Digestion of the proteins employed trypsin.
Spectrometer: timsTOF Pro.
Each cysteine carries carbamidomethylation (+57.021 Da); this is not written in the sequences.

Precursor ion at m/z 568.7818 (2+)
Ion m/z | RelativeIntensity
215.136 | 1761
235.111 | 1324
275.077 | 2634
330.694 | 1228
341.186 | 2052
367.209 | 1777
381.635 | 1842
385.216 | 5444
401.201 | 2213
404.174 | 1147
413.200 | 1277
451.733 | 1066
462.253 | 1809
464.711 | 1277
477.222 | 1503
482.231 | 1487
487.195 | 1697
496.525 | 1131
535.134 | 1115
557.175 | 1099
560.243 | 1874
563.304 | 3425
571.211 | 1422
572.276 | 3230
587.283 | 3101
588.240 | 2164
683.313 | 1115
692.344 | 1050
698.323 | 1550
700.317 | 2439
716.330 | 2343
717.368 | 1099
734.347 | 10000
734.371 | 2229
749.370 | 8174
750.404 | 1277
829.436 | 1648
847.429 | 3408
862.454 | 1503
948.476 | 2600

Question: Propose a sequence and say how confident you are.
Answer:
- STTLFSDHTK (confident)

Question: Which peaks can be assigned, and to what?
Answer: y(3) (385.216) | y(5) (587.283) | y(6) (734.347) | y(7) (847.429) | y(8) (948.476) | y(3)-H2O (367.209) | y(4)-H2O (482.231) | y(6)-H2O (716.330) | int. FSDH (487.195)
Probably co-isolated: NCIGETVESK, 2+, precursor 568.77. Ions: y(4) (462.253) | y(5) (563.304) | y(6) (692.344) | y(7) (749.370) | y(8) (862.454)